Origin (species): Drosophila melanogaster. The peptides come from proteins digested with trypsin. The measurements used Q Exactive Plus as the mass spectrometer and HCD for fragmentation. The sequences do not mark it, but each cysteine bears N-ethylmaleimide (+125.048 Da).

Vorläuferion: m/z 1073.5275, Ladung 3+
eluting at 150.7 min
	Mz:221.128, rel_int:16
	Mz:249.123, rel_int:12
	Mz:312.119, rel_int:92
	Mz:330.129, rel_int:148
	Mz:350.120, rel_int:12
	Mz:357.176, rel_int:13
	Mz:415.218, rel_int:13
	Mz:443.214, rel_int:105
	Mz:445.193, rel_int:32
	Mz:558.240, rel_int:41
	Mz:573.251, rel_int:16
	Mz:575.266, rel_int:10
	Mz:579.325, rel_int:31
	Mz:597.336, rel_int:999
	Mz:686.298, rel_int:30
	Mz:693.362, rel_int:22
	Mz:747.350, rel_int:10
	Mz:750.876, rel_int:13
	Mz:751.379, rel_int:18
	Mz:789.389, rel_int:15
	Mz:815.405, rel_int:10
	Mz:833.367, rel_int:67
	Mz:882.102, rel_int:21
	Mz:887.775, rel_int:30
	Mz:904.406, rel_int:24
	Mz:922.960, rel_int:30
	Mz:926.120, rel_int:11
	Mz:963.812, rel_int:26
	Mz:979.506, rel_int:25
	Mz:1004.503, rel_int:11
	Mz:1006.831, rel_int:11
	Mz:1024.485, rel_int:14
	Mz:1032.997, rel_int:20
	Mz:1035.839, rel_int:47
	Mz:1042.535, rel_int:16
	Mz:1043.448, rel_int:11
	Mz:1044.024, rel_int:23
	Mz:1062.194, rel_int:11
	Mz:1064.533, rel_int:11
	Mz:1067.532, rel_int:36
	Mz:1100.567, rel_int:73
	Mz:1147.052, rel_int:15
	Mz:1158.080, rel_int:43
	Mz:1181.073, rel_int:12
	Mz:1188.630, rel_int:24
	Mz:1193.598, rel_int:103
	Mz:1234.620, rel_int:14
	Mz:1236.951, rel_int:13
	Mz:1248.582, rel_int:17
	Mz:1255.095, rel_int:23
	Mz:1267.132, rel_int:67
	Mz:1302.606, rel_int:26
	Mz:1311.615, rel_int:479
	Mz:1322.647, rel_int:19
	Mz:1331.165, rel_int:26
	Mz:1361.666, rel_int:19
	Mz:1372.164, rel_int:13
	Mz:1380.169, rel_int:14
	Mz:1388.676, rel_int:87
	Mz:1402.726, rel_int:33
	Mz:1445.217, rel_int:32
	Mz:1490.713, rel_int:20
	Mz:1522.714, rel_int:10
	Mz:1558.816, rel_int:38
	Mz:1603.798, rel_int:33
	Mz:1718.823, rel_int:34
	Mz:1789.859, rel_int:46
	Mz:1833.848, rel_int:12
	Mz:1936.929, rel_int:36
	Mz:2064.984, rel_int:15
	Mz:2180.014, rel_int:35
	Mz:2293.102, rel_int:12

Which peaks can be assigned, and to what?
597.336: y5 | 1311.615: b22^2 | 330.129: b3 | 443.214: b4 | 1193.598: y20^2 | 312.119: b3-18 | 1388.676: y23^2 | 1100.567: y9 | 833.367: b7 | 1267.132: y21^2 | 1035.839: y26^3 | 1158.080: y19^2 | 558.240: b5 | 1718.823: b15 | 445.193: internal SELD | 1445.217: y24^2 | 579.325: y5-18 | 686.298: b6 | 922.960: y15^2 | 1331.165: y22^2 | 963.812: y24^3 | 1302.606: b22-18^2 | 979.506: y16^2 | 904.406: b8 | 1044.024: y17^2 | 693.362: y11^2 | 1322.647: y22-17^2 | 751.379: y12^2+i | 1380.169: y23-17^2 | 750.876: y12^2 | 415.218: a4 | 357.176: internal LDQ | 1833.848: b16 | 1006.831: y25^3 | 1522.714: b26^2 | 815.405: y13^2

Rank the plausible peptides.
[+42.0106]-ASELDQFADLELSKEDREQIFDPPLDR 0.99